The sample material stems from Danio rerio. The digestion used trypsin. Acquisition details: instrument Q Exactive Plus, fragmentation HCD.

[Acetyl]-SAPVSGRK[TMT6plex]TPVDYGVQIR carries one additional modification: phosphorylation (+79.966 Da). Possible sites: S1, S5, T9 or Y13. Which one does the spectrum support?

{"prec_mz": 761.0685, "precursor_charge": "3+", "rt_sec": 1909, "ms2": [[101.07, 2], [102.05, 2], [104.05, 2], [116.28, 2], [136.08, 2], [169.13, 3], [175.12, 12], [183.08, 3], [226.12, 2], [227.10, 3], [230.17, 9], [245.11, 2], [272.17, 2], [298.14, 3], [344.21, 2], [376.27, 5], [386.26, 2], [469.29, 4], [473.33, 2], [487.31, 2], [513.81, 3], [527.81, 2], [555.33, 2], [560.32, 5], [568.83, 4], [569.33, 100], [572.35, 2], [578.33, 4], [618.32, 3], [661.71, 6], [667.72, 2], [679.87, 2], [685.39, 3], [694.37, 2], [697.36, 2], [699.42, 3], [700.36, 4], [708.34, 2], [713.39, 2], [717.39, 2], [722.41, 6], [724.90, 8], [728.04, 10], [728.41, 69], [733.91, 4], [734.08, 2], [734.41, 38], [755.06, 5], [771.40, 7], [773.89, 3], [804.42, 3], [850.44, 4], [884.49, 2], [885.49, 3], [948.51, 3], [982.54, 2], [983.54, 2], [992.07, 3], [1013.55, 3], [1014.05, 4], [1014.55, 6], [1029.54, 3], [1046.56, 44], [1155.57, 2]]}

Answer: T9 ([Acetyl]-SAPVSGRK[TMT6plex]T[Phospho]PVDYGVQIR). When tested against b8 2+ at 527.81 and b7 at 697.36, the placement at T9 holds and the placement at S5 does not. ion(s): b12 2+ at 773.89, y7 at 850.44 and y9 at 1046.56 | fits: T9 | does not fit: Y13. With the modification on T9 there is a fit to b3 at 298.14, b8 2+ at 527.81 and b7 at 697.36; with it on S1 there is not.

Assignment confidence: confident, 98%
Identified fragments:
* 175.12 = y1
* 572.35 = y5
* 850.44 = y7
* 1046.56 = y9
* 694.37 = y16 3+
* 298.14 = b3
* 697.36 = b7
* 527.81 = b8 2+
* 618.32 = b9 2+
* 773.89 = b12 2+
* 1029.54 = y9-NH3
* 992.07 = y16-H3PO4 2+
* 183.08 = b2-H2O
* 569.33 = b9-H3PO4 2+
* 724.90 = b12-H3PO4 2+
* 948.51 = b16-H3PO4 2+
* 102.05 = a1
* 728.41 = precursor-H3PO4 3+
* 755.06 = precursor-H2O 3+
* 101.07 = Q immonium
* 136.08 = Y immonium
* 230.17 = tag ion